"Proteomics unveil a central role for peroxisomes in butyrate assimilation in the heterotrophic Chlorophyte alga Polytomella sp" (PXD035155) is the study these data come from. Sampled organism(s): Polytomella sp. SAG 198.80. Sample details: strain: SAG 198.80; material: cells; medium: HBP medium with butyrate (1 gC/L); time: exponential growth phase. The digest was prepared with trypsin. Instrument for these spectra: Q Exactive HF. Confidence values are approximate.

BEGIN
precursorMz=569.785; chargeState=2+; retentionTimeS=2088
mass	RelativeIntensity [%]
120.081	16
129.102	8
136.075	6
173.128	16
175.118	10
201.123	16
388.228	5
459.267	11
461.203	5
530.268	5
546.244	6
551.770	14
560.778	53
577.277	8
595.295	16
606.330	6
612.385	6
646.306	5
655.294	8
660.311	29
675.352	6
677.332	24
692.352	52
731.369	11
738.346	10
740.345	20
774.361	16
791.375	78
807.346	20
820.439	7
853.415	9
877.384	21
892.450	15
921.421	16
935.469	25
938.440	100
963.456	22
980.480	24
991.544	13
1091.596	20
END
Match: SLFNW[+31.9898]AVNR, 0.90
Mods: dioxidation on W5 | Theoretical neutral mass: 1137.5567 Da | Explained intensity: 49% | Bonds covered: 6 of 8 | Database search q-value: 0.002 | Protein match: Long-chain-fatty-acid--CoA ligase (PPAR00522_LOCUS1212, A0A7S0UJY6) | Residues the ladder does not order: S1-L2, V7-N8
What each peak is: y(1) 175.118, y(3) 388.228, y(4) 459.267, y(5) 677.332, y(6) 791.375, y(7) 938.440, b(2) 201.123, y(5)-NH3 660.311, y(7)-NH3 921.421, a(2) 173.128, precursor-H2O 2+ 560.778, immonium F 120.081